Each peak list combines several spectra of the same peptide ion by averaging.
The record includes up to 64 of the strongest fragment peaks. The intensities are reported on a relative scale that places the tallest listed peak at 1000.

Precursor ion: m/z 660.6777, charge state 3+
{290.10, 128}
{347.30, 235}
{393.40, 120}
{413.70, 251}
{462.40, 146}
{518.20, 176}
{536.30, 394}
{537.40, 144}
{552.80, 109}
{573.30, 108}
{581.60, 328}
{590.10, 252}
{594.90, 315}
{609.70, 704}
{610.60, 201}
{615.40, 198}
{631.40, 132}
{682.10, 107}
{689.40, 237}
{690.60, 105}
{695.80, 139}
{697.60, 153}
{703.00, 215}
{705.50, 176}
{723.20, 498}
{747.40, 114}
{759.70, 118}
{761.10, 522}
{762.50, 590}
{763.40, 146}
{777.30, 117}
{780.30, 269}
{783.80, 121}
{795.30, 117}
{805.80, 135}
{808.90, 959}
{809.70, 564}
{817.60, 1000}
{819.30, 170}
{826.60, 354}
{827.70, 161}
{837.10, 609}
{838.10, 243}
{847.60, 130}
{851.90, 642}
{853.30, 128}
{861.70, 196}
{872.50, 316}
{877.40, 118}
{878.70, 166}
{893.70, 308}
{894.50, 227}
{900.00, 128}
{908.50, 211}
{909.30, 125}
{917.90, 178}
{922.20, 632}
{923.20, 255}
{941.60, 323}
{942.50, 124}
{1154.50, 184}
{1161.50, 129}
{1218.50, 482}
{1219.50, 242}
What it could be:
#1 HGLLDLIGGYDHVQDSIK (99%)
Mods: none; Chemical formula: C88H138N24O28; Calculated monoisotopic mass: 1979.0112 Da; Bonds covered: 15 of 17; From protein: Probable sulfate permease C320.05 (SPCC320.05, O59782); Position in protein: 638-655; Species: Schizosaccharomyces pombe
Peak identities:
y3 347.30
y4 462.40
y6 689.40
y7 826.60
y7²⁺ 413.70
y8 941.60
y9²⁺ 552.80
y10 1161.50
y10²⁺ 581.60
y11 1218.50
y11²⁺ 609.70
y13²⁺ 723.20
y14²⁺ 780.30
y15²⁺ 837.10
y16²⁺ 893.70
y17²⁺ 922.20
b5 536.30
b7 762.50
b8 819.30
b11 1154.50
b13²⁺ 695.80
b15²⁺ 817.60
b17²⁺ 917.90
b3-H2O 290.10
b5-H2O 518.20
b6-H2O 631.40
b16-H2O²⁺ 851.90
b17-H2O²⁺ 908.50
b5 M+1 537.40
y6 M+1 690.60
b7 M+1 763.40
y7 M+1 827.70
y8 M+1 942.50
y11 M+1 1219.50

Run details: Sample species: Schizosaccharomyces pombe. The fragments were produced by CID. Expect fragment mass errors of up to 0.5 m/z.